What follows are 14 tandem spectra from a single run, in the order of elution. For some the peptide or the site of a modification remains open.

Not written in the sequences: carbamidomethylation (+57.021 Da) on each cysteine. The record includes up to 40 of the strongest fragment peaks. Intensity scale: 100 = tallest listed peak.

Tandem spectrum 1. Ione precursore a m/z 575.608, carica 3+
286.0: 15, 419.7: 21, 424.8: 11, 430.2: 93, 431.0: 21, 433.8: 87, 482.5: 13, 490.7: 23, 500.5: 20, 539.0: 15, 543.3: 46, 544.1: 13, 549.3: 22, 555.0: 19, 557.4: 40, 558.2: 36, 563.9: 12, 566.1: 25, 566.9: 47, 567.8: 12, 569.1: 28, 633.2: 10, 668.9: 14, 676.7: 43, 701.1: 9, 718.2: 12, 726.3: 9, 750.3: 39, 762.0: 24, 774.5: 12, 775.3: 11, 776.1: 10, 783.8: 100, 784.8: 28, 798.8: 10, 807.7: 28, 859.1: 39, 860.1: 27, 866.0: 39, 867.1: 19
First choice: SADDVAHVAPSEQPSSK
Estimated confidence: favoured
Not ruled out: -
Observed mass: 1723.802 Da
Matched peaks:
783.8  y15^2+
430.2  y8^2+
433.8  b9^2+
859.1  y8
866.0  b9
860.1  y8 M+1
762.0  y7
867.1  b9 M+1
668.9  y13^2+
482.5  b10^2+
726.3  y14^2+

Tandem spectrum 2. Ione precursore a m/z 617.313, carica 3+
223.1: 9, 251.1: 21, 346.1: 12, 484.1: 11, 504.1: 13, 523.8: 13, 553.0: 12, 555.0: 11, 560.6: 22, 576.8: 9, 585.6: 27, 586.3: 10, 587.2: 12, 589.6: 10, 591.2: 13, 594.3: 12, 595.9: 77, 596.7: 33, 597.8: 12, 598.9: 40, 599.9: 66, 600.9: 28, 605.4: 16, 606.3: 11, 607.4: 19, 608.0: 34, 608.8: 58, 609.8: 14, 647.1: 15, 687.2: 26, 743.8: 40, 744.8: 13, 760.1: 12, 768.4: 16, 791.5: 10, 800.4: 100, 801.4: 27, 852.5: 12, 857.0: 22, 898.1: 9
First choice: HLIIAGM[+15.9949]TVQEHAGNDK
Estimated confidence: secure
Not ruled out: -
Mods: oxidation on M7; Observed mass: 1848.917 Da; Termini: one end was not made by the enzyme
Matched peaks:
800.4  y15^2+
743.8  y14^2+
687.2  y13^2+
857.0  y16^2+
251.1  b2
605.4  b11^2+ or b6
504.1  y5
346.1  b3-H2O
852.5  b16^2+
223.1  a2

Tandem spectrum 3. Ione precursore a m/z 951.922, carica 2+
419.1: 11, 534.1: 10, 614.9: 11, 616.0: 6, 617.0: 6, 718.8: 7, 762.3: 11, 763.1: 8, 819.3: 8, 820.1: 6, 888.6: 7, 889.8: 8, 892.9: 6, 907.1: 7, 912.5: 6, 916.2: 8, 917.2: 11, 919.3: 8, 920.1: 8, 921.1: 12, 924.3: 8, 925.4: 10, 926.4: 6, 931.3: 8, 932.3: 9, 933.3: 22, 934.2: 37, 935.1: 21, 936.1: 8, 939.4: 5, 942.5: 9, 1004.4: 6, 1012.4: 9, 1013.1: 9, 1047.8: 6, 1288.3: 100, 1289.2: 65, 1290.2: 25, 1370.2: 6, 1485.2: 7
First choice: TYDLNFKEENN[+0.9840]DGSQK
Estimated confidence: outside chance
Not ruled out: TYDLN[+0.9840]FKEENNDGSQK [outside chance]; TYDLNFKEEN[+0.9840]NDGSQK [outside chance]
The fragments leave the site open.
Observed mass: 1901.829 Da
Matched peaks, assuming the first:
762.3  y13^2+ or b13-H2O^2+
419.1  y4
534.1  y5
942.5  precursor-H2O^2+
1004.4  y9-NH3

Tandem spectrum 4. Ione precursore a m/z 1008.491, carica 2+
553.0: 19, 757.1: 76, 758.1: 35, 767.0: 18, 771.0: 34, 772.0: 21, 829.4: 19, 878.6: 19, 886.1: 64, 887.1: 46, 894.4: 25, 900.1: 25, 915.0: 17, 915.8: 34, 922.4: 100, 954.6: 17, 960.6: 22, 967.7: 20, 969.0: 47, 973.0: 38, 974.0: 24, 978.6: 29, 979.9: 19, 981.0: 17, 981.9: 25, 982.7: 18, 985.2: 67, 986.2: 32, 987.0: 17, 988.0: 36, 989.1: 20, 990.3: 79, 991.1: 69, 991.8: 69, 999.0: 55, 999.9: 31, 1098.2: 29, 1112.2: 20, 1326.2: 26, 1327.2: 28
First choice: QGPGTFEAEIVEPAEAGGQK at M+1
Estimated confidence: favoured
Not ruled out: -
Observed mass: 2014.967 Da (M+1 peak)
Matched peaks:
757.1  y8
985.2  y10
886.1  y9
999.0  precursor-H2O^2+
887.1  y9 M+1
758.1  y8 M+1
771.0  b8-NH3
986.2  y10 M+1
1098.2  y11
900.1  b9-NH3
772.0  b8-NH3 M+1
1112.2  b11-NH3
829.4  y16-H2O^2+

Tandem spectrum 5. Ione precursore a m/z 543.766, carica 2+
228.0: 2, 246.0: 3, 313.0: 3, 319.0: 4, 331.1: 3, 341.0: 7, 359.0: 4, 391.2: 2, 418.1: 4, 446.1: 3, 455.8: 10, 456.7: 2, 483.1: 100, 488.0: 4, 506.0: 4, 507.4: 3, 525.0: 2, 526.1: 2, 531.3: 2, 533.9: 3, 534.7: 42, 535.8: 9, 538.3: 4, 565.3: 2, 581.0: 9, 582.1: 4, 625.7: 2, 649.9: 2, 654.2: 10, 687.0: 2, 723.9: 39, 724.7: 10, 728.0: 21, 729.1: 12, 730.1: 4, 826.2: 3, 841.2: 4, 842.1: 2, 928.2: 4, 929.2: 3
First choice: TGSIFYVHY
Estimated confidence: secure
Not ruled out: -
Mods: none; Observed mass: 1085.517 Da; Termini: one end was not made by the enzyme
Matched peaks:
534.7  precursor-H2O^2+
728.0  y5
729.1  y5 M+1
455.8  y7-H2O^2+
581.0  y4
341.0  b4-H2O
582.1  y4 M+1
359.0  b4
841.2  y6
506.0  b5
418.1  y3
319.0  y2
928.2  y7
488.0  b5-H2O
246.0  b3
929.2  y7 M+1
228.0  b3-H2O
842.1  y6 M+1

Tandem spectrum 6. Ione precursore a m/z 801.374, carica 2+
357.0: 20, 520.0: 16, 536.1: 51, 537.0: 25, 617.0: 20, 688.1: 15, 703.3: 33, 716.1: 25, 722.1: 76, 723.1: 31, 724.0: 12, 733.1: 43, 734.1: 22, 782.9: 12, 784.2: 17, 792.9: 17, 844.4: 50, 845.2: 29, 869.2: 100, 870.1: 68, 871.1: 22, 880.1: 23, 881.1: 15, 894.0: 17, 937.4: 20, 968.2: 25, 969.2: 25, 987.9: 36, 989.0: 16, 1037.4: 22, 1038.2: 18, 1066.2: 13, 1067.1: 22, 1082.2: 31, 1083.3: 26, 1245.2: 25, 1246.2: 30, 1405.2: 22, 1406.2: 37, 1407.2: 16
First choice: PVCYNVFGEFQNK
Estimated confidence: secure
Not ruled out: -
Mods: only the fixed ones; Observed mass: 1600.733 Da
Matched peaks:
869.2  y7
722.1  y6
870.1  y7 M+1
536.1  y4
733.1  b6
703.3  y11^2+
723.1  y6 M+1
1082.2  y9
1083.3  y9 M+1
716.1  b6-NH3
1245.2  y10
968.2  y8
537.0  y4 M+1
880.1  b7
1405.2  y11
734.1  b6 M+1
617.0  b5-NH3
357.0  b3
520.0  b4
881.1  b7 M+1
1066.2  b9

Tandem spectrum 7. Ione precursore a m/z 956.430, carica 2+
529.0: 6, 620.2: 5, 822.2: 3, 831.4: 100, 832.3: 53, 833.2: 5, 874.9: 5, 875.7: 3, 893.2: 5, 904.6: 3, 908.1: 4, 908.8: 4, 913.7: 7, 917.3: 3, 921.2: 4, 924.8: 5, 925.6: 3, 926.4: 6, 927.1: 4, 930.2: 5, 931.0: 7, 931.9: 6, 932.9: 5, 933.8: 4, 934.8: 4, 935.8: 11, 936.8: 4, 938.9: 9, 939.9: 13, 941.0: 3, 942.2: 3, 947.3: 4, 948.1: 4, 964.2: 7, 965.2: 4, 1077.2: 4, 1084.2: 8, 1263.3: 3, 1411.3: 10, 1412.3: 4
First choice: YSPN[+0.9840]GEWIASADASGMVR
Estimated confidence: favoured
Not ruled out: -
Observed mass: 1910.845 Da
Matched peaks:
831.4  y16^2+
964.2  y10
893.2  y9
930.2  b8-H2O
620.2  y6
874.9  y17^2+
965.2  y10 M+1

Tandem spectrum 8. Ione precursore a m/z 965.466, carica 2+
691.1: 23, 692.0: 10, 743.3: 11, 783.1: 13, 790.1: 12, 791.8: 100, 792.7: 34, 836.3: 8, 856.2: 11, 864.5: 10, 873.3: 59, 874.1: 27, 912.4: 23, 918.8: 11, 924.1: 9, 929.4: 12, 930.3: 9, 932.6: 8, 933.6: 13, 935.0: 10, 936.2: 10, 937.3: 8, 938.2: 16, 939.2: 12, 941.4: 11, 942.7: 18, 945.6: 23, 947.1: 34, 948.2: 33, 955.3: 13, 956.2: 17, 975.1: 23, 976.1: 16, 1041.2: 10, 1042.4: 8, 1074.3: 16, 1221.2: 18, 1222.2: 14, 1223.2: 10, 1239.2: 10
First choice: LAYPTYFVGQVGEDAN[+0.9840]GK
Estimated confidence: probable
Not ruled out: -
Mods: deamidation on N16; Observed mass: 1928.917 Da
Matched peaks:
791.8  y15^2+
873.3  y16^2+
691.1  y7 or b6-H2O
975.1  y10
956.2  precursor-H2O^2+
1074.3  y11
976.1  y10 M+1
955.3  b8
790.1  y8
856.2  b7
743.3  y14^2+

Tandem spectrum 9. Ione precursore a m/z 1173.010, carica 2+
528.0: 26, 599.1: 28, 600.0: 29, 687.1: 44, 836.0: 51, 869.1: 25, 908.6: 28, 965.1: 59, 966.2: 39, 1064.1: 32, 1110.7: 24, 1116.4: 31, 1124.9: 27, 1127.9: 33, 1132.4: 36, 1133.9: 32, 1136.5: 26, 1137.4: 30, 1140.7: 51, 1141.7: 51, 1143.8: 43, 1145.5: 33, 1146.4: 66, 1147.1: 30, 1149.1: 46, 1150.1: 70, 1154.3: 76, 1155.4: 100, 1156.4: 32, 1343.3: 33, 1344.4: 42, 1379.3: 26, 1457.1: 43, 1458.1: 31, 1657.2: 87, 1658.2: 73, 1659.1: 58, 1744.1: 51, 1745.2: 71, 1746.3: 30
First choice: SDEELISLDDYVENM[+15.9949]GENQK at M+1
Estimated confidence: uncertain
Not ruled out: -
Observed mass: 2344.005 Da (M+1 peak)
Matched peaks:
965.1  y8
836.0  y7
687.1  b6
1457.1  y12
966.2  y8 M+1
1064.1  y9
1458.1  y12 M+1
1379.3  b12
869.1  b8-H2O

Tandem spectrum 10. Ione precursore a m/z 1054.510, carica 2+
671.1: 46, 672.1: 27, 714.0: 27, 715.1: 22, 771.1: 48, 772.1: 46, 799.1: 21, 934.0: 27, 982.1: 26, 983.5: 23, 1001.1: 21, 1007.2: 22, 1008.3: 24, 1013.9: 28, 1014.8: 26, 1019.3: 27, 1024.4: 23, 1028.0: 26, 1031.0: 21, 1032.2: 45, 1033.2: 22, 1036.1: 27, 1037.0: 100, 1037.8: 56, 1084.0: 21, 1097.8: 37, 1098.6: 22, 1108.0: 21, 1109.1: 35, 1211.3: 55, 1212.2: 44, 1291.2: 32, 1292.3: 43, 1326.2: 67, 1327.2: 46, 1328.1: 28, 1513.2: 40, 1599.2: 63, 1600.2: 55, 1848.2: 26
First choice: GPLQISWN[+0.9840]YNYGPAGNDIK
Estimated confidence: outside chance
Not ruled out: GPLQISWNYN[+0.9840]YGPAGNDIK [outside chance]; GPLQISWNYNYGPAGN[+0.9840]DIK [outside chance]
The fragments leave the site open.
Observed mass: 2107.005 Da
Matched peaks, assuming the first:
1326.2  y12
1211.3  y11
771.1  y8
1327.2  y12 M+1
1212.2  y11 M+1
934.0  y9
714.0  y7

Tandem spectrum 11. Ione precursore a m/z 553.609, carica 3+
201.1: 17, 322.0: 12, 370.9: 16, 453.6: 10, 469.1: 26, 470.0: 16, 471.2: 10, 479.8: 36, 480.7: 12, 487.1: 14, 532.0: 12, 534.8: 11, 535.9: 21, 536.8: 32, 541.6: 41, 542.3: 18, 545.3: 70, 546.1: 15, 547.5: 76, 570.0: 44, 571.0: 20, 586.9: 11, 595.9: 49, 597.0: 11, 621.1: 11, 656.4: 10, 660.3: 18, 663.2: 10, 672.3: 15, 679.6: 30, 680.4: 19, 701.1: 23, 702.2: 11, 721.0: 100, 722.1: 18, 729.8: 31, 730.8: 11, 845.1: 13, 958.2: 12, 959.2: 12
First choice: TVETTPSELMTFFR
Estimated confidence: secure
Not ruled out: -
Mods: none; Observed mass: 1657.805 Da
Matched peaks:
547.5  precursor-H2O^3+
545.3  b10^2+
595.9  b11^2+
570.0  y4
479.8  b9^2+
729.8  y12^2+
469.1  y3
701.1  y5
571.0  y4 M+1
660.3  b12-H2O^2+
201.1  b2
845.1  b8
322.0  y2
958.2  b9
532.0  b5
586.9  b11-H2O^2+
702.2  y5 M+1
656.4  y11-H2O^2+

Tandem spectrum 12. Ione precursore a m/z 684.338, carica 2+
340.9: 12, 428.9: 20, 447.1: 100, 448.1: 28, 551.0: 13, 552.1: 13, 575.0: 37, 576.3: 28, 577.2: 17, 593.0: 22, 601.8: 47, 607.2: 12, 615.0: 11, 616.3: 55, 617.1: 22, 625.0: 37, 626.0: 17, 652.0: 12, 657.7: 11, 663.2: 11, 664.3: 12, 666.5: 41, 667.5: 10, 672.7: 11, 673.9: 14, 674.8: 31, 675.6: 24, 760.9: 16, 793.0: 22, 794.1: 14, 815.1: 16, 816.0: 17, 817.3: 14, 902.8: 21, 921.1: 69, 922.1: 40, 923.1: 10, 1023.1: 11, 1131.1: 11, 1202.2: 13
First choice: TMISSSWGAPLAF
Estimated confidence: uncertain
Not ruled out: -
Observed mass: 1366.661 Da
Matched peaks:
447.1  y4
921.1  b9
922.1  b9 M+1
575.0  y6
448.1  y4 M+1
793.0  b7
428.9  y4-H2O
760.9  y7
794.1  b7 M+1
1202.2  b12
607.2  b6

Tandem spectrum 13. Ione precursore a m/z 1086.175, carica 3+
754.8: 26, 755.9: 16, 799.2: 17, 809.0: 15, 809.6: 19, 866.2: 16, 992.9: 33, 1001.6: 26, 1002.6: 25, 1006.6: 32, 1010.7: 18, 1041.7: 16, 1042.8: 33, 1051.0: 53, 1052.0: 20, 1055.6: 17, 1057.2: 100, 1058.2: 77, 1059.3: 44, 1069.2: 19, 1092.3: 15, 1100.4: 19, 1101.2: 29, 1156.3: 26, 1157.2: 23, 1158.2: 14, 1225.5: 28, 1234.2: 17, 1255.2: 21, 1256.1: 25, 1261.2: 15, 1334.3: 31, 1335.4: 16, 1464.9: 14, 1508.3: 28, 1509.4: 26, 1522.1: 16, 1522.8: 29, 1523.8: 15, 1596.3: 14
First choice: NVDNFFAENEQLAFSPGVVVPGIYYSDDK + a sodium ion in place of a proton (+21.982 Da) (site open)
Estimated confidence: uncertain
Not ruled out: -
Observed mass: 3255.503 Da
Matched peaks:
1057.2  y9
1058.2  y9 M+1
1051.0  b9 or b19^2+
1334.3  y24^2+
1508.3  y14
754.8  y14^2+
1509.4  y14 M+1
1156.3  y10
1001.6  b18^2+
1157.2  y10 M+1
1255.2  y11
1100.4  b20^2+
1234.2  b23^2+
1041.7  b19-H2O^2+
1522.1  y27^2+
1464.9  y26^2+

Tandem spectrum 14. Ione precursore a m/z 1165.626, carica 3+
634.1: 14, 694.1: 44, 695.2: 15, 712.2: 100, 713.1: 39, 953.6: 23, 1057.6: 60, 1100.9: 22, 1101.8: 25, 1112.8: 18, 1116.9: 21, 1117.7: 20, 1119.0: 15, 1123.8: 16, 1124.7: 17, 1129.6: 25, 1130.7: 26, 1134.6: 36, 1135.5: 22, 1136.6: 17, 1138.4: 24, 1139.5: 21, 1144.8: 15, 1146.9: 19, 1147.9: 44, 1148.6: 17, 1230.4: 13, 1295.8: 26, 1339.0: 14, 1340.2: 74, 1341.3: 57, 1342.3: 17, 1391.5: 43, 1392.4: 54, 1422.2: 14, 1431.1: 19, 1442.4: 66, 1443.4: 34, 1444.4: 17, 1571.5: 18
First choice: QLQQTLPPATLASTWSSLQPQQQLTLQSILSS at M+1
Estimated confidence: outside chance
Not ruled out: -
Observed mass: 3493.856 Da (M+1 peak)
Matched peaks:
712.2  b6
713.1  b6 M+1
953.6  b18-H2O^2+
1431.1  b26^2+
634.1  y6

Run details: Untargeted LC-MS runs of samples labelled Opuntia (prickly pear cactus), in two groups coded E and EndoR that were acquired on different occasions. Digested with trypsin. Fragmentation mode: CID. Fragment masses are of low resolution, good to about 0.5 m/z.